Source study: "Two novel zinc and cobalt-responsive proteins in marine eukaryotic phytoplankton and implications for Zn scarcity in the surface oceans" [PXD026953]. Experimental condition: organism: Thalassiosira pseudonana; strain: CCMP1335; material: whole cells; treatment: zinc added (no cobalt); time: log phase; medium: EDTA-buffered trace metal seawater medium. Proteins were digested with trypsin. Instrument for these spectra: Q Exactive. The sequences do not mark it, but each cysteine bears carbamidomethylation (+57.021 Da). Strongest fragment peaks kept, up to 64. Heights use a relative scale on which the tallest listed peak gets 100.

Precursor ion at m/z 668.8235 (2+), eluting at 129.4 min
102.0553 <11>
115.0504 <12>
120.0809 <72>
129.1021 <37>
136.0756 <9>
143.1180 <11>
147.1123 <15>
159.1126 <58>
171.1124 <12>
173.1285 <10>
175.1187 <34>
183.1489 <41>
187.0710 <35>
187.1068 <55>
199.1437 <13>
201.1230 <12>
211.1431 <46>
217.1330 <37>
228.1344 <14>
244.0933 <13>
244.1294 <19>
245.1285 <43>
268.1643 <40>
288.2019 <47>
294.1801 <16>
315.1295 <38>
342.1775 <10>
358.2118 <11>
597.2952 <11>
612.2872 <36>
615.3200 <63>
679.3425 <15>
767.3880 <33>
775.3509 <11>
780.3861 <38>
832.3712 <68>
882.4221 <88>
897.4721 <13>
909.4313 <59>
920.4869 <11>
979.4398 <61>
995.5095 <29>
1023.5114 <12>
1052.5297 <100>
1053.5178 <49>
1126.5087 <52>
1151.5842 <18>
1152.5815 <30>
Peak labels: 175.1187 (y1+), 615.3200 (y6+), 775.3509 (y7+), 832.3712 (y8+), 979.4398 (y9+), 1126.5087 (y10+), 612.2872 (y11++), 211.1431 (b2+), 358.2118 (b3+), 183.1489 (a2+), 120.0809 (imm F)
First choice: LPFFGCPTAGNR
Est. probability: 70%
Also possible: IPFFGCPTAGNR (prob. 30%)
Precursor neutral mass: 1335.632 Da